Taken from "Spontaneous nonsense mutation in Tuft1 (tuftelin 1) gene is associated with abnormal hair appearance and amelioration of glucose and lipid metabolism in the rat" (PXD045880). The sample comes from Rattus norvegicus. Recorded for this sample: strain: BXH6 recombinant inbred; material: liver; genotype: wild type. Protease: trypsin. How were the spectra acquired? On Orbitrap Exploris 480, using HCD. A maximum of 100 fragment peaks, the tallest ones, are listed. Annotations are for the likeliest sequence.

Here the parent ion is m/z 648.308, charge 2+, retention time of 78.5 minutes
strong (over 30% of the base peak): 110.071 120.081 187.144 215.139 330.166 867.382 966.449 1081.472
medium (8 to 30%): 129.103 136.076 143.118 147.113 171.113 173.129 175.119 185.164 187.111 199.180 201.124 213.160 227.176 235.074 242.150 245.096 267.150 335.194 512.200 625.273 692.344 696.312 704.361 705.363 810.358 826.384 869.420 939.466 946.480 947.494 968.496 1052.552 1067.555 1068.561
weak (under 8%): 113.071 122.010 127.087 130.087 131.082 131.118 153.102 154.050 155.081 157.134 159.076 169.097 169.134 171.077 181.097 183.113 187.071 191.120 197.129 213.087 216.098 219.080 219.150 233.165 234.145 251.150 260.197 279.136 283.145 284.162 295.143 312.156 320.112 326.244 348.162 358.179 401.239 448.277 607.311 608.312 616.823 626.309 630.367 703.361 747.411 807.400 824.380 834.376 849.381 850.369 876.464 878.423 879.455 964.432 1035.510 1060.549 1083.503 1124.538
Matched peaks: y1 at 175.119, a2 at 187.144, b2-H2O at 197.129, b2 at 215.139, b3-H2O at 312.156, b3 at 330.166, y4 at 512.200, y5 at 625.273, y6 at 696.312, y7 at 810.358, y8-H2O at 849.381, y8 at 867.382, y9 at 966.449, y10 at 1081.472
ID: TLDVGNALSTC[+45.9877]R
Estimated probability: 99%
PTMs: methylthio (MMTS) blocking on C11 | Calculated monoisotopic mass: 1294.6010 Da | Intensity explained: 32% | Backbone bonds with an ion: 8 of 11 | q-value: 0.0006 | Observed mass: 1294.601 Da | Residues whose order the peaks leave open: T1-L2, S9-C11